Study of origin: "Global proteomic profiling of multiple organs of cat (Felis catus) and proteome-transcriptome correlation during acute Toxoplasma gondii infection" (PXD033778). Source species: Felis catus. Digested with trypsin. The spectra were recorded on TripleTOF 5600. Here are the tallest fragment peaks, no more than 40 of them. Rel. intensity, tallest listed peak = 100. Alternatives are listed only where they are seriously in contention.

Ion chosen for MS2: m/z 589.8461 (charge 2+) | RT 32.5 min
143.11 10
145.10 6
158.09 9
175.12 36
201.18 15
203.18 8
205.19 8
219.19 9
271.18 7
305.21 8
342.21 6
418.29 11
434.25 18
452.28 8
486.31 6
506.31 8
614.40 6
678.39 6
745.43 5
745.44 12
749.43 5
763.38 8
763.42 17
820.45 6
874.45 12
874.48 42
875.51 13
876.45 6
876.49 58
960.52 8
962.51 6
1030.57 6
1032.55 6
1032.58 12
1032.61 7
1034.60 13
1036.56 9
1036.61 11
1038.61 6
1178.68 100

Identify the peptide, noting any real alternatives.
[+304.2054]-EMLAAALR
Conf.: firm

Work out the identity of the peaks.
y1-17 = 158.09, y1 = 175.12, y2-17 = 271.18, y3-17 = 342.21, b1 = 434.25, y6 = 614.40, b3 = 678.39, y7 = 745.44, b4 = 749.43, b5 = 820.45

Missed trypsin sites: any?
None present.

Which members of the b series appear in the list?
b1, b3, b4 and b5.

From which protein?
Transcription elongation factor A1 (TCEA1, A0ABI7Y3J7), residues 146 to 153.

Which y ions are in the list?
y1, y6 and y7.